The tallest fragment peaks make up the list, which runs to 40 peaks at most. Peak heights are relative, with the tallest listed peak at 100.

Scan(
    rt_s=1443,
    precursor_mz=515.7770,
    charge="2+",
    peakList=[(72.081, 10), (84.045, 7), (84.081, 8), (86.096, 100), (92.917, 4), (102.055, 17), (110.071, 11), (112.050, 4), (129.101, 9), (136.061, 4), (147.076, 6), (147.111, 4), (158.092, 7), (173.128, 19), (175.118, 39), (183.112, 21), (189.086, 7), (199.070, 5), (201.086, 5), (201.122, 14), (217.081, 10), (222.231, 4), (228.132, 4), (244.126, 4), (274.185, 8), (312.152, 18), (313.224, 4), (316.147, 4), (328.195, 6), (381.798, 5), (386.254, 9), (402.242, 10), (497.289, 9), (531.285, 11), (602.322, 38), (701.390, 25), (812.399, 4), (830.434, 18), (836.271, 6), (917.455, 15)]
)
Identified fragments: y1 = 175.12, y2 = 274.19, y3 = 402.24, y4 = 531.29, y5 = 602.32, y6 = 701.39, y7 = 830.43, y8 = 917.46, b2 = 201.12, y1-NH3 = 158.09, b2-H2O = 183.11, b3-H2O = 312.15, a2 = 173.13, SE-CO internal = 189.09, SE-H2O internal = 199.07, AE internal = 201.09, SE internal = 217.08, QV internal = 228.13, SEV internal = 316.15, imm(V) = 72.08, imm(E-H2O) = 84.05, imm(L/I) = 86.10, imm(E) = 102.06
Best match: LSEVAEQVR (confident, 99%)
Calculated mass: 1029.5455 Da
Error: -5.8 ppm
Bond coverage: 8 of 8
From protein: Uncharacterized protein (NITMOv2_4574, A0A0K2GK18)
Position in protein: 26-34
Observed mass: 1029.539 Da
Order not shown by the fragments: none

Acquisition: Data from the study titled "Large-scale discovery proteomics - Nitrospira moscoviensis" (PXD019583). The sample was prepared from Nitrospira moscoviensis. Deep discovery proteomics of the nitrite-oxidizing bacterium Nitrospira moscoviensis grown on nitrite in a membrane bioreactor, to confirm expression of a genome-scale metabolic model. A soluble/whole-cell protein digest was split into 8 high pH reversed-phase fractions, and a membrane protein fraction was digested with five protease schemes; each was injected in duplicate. Experimental condition: run type: fraction series; strain: M-1; genome: NZ_CP011801.1; material: cells; medium: NOB mineral salts medium with nitrite; setting: membrane bioreactor, steady state; extract: soluble protein fraction, high pH reversed-phase fractionated; fraction: high pH fraction 1. The proteins had been digested by trypsin. The experiment used Q Exactive as its mass spectrometer.